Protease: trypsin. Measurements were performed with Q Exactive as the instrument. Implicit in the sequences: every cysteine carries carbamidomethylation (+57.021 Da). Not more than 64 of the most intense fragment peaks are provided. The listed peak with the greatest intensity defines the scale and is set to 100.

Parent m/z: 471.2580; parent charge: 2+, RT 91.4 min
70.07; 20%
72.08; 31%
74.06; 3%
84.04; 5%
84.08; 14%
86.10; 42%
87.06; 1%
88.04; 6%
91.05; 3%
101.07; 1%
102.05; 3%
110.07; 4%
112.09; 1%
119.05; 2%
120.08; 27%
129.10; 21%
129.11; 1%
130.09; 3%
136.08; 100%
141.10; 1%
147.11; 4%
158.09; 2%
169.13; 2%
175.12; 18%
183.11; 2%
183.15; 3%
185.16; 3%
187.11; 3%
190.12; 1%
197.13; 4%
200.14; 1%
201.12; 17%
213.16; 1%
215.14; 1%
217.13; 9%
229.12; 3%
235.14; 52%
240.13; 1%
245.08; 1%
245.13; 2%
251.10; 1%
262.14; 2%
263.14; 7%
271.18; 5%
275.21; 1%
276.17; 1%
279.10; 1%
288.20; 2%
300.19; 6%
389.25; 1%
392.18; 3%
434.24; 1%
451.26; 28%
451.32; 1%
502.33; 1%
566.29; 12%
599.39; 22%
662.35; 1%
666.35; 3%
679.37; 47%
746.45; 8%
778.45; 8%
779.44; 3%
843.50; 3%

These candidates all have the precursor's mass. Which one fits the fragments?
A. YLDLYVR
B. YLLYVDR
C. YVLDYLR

Final answer: C, YVLDYLR. Ion types: b and y; matched: 3 for A, 2 for B and 7 for C.

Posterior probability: 0.99
Interpreted peaks: 72.08 (Imm-V), 86.10 (Imm-L/I), 88.04 (Imm-D), 112.09 (Imm-R-NH3), 129.11 (Imm-R), 136.08 (Imm-Y), 158.09 (y1-NH3+), 175.12 (y1+), 185.16 (int(VL-CO)), 201.12 (int(LD-CO)), 213.16 (int(VL)), 229.12 (int(LD)), 235.14 (a2+), 245.13 (b2-H2O+), 251.10 (int(DY-CO)), 263.14 (b2+), 271.18 (y2-NH3+), 279.10 (int(DY)), 288.20 (y2+), 392.18 (int(LDY)), 434.24 (y3-NH3+), 451.26 (y3+), 566.29 (y4+), 662.35 (y5-NH3+), 679.37 (y5+), 778.45 (y6+)